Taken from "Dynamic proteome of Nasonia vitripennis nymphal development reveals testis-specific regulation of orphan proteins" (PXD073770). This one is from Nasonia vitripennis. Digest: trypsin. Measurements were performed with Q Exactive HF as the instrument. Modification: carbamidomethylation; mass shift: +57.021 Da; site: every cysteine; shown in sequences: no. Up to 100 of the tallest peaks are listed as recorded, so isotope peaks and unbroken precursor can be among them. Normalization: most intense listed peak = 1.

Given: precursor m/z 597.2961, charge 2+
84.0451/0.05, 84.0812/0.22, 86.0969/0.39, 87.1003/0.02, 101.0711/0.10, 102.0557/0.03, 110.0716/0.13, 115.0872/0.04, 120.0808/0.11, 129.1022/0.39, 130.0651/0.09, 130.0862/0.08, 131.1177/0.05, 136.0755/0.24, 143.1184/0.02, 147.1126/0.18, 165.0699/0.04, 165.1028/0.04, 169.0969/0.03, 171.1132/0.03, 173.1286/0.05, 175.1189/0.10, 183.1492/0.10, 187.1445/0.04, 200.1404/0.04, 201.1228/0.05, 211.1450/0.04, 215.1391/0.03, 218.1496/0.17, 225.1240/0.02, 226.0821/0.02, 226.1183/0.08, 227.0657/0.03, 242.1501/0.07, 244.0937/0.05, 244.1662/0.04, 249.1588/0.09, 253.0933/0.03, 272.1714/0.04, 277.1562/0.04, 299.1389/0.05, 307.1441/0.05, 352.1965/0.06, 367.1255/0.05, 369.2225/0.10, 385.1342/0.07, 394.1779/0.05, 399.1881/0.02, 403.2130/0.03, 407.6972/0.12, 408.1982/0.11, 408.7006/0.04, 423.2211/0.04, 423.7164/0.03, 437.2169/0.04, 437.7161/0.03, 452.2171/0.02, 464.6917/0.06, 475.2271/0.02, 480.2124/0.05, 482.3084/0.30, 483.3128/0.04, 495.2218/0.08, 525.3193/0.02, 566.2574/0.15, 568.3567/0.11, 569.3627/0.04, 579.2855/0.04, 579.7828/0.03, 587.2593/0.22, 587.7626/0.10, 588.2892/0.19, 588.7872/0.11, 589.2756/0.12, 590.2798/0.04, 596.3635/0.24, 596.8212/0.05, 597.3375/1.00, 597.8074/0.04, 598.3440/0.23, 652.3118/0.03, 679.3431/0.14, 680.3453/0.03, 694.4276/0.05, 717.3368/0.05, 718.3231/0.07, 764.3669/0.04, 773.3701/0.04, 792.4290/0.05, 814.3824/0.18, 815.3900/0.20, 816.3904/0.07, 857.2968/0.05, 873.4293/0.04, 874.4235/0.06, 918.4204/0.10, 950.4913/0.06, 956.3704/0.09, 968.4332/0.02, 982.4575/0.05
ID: QDGTLLATSCK
Confidence: 99%
Chemical formula: C48H84N14O19S | Calculated monoisotopic mass: 1192.5758 Da | Precursor error: +1.6 ppm | Bond coverage: 8 of 10 | Neutral mass: 1192.578 Da | Order taken from the database: Q1-D2, G3-T4
Fragment ions:
ion	m/z
immonium Q-NH3	84.0451
immonium K-NH3	84.0812
immonium L/I	86.0969
immonium L/I iso1	87.1003
a1	101.0711
y1-H2O	129.1022
y1-NH3	130.0862
y1	147.1126
b2-H2O	226.0821
b2-NH3	227.0657
b2	244.0937
y2	307.1441
b4-NH3	385.1342
y3	394.1779
y4	495.2218
y5	566.2574
p-H2O²⁺	588.2892
p-H2O²⁺ iso1	588.7872
y6	679.3431
y6 iso1	680.3453
y7	792.4290
y9	950.4913